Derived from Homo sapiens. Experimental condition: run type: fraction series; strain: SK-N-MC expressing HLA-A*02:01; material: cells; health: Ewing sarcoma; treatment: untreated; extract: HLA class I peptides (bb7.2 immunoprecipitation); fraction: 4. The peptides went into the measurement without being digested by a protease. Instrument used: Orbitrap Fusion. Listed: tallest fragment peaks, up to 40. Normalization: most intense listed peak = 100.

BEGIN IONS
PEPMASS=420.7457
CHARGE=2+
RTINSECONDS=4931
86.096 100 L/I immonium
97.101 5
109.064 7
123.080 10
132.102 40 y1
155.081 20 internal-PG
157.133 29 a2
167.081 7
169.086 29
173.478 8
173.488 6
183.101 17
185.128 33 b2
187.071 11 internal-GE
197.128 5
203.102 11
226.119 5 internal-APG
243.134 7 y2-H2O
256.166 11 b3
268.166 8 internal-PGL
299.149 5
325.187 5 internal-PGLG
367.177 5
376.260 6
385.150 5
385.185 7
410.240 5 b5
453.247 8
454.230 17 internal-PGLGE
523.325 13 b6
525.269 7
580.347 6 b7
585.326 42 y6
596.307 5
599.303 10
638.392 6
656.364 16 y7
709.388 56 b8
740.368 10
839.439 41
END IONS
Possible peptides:
* ALAPGLGEL - confident, 99%
Modified residues: none
Chemical formula: C38H65N9O12
Calculated monoisotopic mass: 839.4753 Da
Precursor error: +1.9 ppm
Bonds covered: 6 of 8
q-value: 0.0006